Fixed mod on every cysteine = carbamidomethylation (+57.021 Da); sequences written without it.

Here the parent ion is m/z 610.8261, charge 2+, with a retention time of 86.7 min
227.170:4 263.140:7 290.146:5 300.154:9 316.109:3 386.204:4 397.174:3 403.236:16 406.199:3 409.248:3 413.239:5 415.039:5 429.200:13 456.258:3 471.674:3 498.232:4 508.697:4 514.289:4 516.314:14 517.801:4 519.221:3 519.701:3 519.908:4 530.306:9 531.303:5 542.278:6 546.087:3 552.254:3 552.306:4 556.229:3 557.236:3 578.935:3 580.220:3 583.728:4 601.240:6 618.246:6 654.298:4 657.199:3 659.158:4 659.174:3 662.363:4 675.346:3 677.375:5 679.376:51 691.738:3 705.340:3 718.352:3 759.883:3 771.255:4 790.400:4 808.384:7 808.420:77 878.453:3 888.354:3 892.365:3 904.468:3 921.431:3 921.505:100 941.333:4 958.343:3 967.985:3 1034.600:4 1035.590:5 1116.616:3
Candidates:
* DAILEYLLDR	0.90
Modifications: none
Mass error: -5.9 ppm
Intensity explained: 63%
Cleavages seen: 7 of 9
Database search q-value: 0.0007
From protein: Replication termination factor 2 (EDS130_LOCUS18306, A0A814LR36)
Residues: 60-69
Precursor neutral mass: 1219.638 Da
Residues the ladder does not order: D1-A2, D9-R10
Marked peaks:
227.170 4 ?
263.140 7 ?
290.146 5 y2
300.154 9 b3
316.109 3 ?
386.204 4 y3-NH3
397.174 3 ?
403.236 16 y3
406.199 3 internal LEY
409.248 3 ?
413.239 5 b4
415.039 5 ?
429.200 13 ?
456.258 3 ?
471.674 3 ?
498.232 4 ?
508.697 4 ?
514.289 4 a5
516.314 14 y4
517.801 4 y8(2+)
519.221 3 ?
519.701 3 ?
519.908 4 ?
530.306 9 ?
531.303 5 ?
542.278 6 b5
546.087 3 ?
552.254 3 ?
552.306 4 ?
556.229 3 ?
557.236 3 ?
578.935 3 ?
580.220 3 ?
583.728 4 ?
601.240 6 ?
618.246 6 ?
654.298 4 ?
657.199 3 ?
659.158 4 ?
659.174 3 ?
662.363 4 y5-NH3
675.346 3 ?
677.375 5 ?
679.376 51 y5
691.738 3 ?
705.340 3 b6
718.352 3 ?
759.883 3 ?
771.255 4 ?
790.400 4 y6-H2O
808.384 7 ?
808.420 77 y6
878.453 3 ?
888.354 3 ?
892.365 3 ?
904.468 3 y7-NH3
921.431 3 ?
921.505 100 y7
941.333 4 ?
958.343 3 ?
967.985 3 ?
1034.600 4 y8
1035.590 5 ?
1116.616 3 ?

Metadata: The sample was prepared from Adineta vaga. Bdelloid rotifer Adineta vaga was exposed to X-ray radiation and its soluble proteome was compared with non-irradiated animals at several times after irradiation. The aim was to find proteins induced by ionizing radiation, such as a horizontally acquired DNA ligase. Recorded for this sample: material: whole animal soluble protein extract. The proteins were cleaved with trypsin. The data come from timsTOF Pro.